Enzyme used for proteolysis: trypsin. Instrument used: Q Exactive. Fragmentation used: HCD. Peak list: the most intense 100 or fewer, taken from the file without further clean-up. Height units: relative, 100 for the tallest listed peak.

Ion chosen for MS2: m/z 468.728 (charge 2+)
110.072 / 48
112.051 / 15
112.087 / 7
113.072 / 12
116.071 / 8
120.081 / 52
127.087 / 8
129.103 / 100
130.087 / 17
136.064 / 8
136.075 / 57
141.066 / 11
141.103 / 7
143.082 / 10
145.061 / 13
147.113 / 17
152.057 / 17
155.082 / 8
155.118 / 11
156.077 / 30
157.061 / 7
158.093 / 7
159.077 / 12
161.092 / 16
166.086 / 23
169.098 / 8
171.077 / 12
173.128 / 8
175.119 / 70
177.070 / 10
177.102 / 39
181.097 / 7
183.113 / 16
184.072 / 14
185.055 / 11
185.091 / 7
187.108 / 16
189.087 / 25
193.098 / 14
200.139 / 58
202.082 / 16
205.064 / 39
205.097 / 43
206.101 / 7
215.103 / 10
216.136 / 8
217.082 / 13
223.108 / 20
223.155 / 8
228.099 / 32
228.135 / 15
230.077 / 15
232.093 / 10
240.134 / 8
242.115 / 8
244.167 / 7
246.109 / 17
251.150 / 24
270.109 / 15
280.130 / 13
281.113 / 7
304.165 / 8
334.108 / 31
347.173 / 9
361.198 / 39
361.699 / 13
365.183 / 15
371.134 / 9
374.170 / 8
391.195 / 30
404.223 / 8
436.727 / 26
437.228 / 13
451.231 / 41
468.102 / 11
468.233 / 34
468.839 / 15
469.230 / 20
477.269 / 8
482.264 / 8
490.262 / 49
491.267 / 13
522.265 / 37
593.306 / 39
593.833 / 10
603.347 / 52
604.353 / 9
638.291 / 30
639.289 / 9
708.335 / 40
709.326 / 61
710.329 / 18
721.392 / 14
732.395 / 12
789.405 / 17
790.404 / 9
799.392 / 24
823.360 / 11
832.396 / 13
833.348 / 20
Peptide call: M(+15.99)GEIVTDR
Posterior probability: 99%
Alternatives: nothing close
Mods: oxidation on M1; Formula: C37H65N11O15S; Calculated monoisotopic mass: 935.4382 Da; Share of listed intensity explained: 22%; Bonds covered: 6 of 7; Observed mass: 935.441 Da; Order taken from the database: T6-D7
Fragment assignments: 175.119 is y1; 603.347 is y5; 490.262 is y4; 205.064 is b2; 334.108 is b3; 391.195 is y3; 436.727 is parent-CH4SO++; 789.405 is y7; 270.109 is b3-CH4SO; 437.228 is parent-CH4SO++ 13C; 491.267 is y4 13C; 732.395 is y6; 141.066 is b2-CH4SO; 177.070 is a2; 604.353 is y5 13C; 790.404 is y7 13C; 374.170 is y3-NH3; 482.264 is b5-CH4SO; 112.087 is imm. R-NH3; 158.093 is y1-NH3
Another precursor seems to contribute: NDDAAFER [z=2] - 230.077 is b2; 304.165 is y2; 451.231 is y3; 522.265 is y4; 593.306 is y5; 708.335 is y6; 823.360 is y7